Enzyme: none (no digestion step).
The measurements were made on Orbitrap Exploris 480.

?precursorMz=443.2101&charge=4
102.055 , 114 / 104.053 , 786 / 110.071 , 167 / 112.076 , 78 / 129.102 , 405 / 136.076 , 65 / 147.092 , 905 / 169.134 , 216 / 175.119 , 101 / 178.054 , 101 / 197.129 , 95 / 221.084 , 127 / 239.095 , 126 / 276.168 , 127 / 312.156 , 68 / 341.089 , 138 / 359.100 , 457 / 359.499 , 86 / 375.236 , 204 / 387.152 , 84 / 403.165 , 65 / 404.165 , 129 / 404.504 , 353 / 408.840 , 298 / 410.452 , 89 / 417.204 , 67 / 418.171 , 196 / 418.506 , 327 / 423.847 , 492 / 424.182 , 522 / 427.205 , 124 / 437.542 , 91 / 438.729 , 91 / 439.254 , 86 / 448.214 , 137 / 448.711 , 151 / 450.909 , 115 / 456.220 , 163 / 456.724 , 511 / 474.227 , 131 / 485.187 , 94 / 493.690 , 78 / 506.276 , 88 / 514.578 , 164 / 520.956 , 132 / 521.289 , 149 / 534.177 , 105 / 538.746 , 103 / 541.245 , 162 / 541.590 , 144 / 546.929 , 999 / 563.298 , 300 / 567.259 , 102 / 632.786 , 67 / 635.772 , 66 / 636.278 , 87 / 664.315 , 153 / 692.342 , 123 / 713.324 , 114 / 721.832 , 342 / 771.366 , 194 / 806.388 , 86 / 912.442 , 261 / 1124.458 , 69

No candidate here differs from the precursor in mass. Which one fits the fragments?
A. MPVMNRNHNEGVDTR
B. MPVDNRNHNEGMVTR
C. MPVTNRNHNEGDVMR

Option: B; peptide: MPVDNRNHNEGMVTR. Matched b and y fragment ions: 6 for A, 13 for B and 5 for C.

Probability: 99%
Marked peaks: 102.055 is immonium E | 104.053 is immonium M | 110.071 is immonium H | 175.119 is y1+ | 276.168 is y2+ | 312.156 is PVD internal | 375.236 is y3+ | 410.452 is y14++++ | 506.276 is y4+ | 514.578 is y13+++ | 546.929 is y14+++ | 563.298 is y5+ | 632.786 is b11++ | 664.315 is y11++ | 692.342 is y6+ | 713.324 is y12-NH3++ | 721.832 is y12++ | 771.366 is y13++ | 806.388 is y7+